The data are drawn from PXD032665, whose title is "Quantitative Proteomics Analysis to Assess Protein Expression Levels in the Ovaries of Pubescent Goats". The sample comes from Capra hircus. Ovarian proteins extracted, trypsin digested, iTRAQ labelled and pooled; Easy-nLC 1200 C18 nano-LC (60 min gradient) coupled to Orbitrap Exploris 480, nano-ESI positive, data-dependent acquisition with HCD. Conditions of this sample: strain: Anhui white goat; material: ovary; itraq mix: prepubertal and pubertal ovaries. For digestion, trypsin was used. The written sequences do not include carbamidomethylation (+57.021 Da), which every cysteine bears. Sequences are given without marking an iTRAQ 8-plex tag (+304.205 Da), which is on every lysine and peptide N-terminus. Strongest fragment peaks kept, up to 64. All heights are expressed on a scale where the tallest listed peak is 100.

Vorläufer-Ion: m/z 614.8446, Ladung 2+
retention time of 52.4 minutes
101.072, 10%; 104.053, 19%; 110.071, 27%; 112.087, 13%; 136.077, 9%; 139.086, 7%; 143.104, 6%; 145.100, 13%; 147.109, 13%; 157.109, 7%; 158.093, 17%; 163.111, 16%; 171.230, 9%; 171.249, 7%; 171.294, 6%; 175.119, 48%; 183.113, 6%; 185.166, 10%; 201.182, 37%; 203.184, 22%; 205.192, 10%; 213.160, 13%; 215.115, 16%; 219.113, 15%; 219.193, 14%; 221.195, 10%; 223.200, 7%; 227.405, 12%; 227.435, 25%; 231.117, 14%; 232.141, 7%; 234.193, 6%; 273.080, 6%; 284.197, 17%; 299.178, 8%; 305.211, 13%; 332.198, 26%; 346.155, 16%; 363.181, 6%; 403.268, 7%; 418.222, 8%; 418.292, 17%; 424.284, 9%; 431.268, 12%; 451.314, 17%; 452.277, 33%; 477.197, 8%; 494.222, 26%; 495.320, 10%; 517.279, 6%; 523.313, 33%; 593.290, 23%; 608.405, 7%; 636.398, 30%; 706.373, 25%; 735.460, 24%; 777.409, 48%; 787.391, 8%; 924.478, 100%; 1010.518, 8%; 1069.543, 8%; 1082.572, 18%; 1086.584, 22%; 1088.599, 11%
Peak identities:
y1	175.119
y2	232.141
y3	363.181
y4	494.222
y5	593.290
y6	706.373
y7	777.409
b1	452.277
b2	523.313
b3	636.398
b4	735.460
y1-H2O	157.109
y1-NH3	158.093
y2-NH3	215.115
y3-NH3	346.155
y4-NH3	477.197
a1	424.284
a2	495.320
a3	608.405
int. AIV	284.197
imm(M)	104.053
imm(R-NH3)	112.087
cleaved tag	305.211
Possible sequences:
* FAIVMMGR 99%
Monoisotopic mass: 1227.6775 Da
Precursor mass error: -2.3 ppm
Matched intensity: 43%
Neutral mass: 1227.675 Da
Residues the ladder does not order: none